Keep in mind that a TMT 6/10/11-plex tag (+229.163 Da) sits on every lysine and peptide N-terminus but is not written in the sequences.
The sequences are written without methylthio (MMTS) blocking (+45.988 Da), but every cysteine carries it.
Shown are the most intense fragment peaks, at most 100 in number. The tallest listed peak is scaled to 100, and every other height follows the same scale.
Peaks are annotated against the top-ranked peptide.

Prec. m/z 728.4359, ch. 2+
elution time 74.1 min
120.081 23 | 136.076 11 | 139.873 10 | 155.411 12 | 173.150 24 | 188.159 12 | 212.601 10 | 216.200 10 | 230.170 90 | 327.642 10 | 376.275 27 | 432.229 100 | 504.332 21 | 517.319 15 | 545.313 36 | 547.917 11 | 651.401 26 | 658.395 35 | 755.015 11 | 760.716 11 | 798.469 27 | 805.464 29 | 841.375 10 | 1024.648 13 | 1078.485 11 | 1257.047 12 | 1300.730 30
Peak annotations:
  120.08 immonium F
  230.17 cleaved tag
  376.28 y1+
  432.23 b2+
  504.33 y2+
  517.32 a3+
  545.31 b3+
  651.40 y3+
  658.40 b4+
  798.47 y4+
  805.46 b5+
Call: SDIIFFQK [0.99]
PTMs: only the fixed ones
Calculated monoisotopic mass: 1454.8539 Da
Precursor error: +2.3 ppm
Intensity explained: 67%
Observed mass: 1454.857 Da
Order not shown by the fragments: S1-D2

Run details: The origin of the sample is Oryctolagus cuniculus. Sample conditions: strain: New Zealand White; material: left ventricular myocardium; tmt channels: daunorubicin-treated and saline control, 3 animals each. Digestion was done with trypsin. Spectra were acquired by HCD fragmentation; the instrument was Q Exactive.